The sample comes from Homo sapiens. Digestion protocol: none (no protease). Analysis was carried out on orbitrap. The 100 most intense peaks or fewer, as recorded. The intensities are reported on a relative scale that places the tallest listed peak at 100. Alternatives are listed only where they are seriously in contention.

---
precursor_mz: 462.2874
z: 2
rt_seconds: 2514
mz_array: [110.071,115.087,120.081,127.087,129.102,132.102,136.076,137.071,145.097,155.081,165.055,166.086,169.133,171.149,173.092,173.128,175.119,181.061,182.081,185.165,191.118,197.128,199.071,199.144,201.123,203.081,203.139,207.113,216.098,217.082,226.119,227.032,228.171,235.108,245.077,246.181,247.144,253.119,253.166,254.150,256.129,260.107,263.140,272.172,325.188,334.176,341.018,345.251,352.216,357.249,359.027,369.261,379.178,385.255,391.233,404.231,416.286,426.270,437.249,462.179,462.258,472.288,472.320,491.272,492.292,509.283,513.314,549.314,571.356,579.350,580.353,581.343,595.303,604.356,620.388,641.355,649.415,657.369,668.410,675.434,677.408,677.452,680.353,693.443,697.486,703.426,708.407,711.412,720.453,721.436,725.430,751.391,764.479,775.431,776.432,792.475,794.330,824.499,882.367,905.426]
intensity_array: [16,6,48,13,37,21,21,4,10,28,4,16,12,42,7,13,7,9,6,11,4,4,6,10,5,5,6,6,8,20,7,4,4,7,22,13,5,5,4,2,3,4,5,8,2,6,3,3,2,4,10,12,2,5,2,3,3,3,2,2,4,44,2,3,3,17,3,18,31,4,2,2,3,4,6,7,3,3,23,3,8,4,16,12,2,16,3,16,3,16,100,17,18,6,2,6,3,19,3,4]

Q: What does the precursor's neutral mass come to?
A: 922.560 Da, the result of (m/z minus 1.00728) times 2.

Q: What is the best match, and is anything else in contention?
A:
1. VVGPVSLPR 99%

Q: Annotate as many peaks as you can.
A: a2 171.149, y1 175.119, b2 199.144, a3 228.171, internal VGP 254.150, y2 272.172, y3 385.255, y4 472.288, y5 571.356, y6 668.410, y7-NH3 708.407, y7 725.430, y8 824.499
Likely interfering peptide: VLRPPGTAL (2+), giving y1 132.102, y2 203.139, b3 369.261, b6 620.388, y7 711.412, b7 721.436, b8 792.475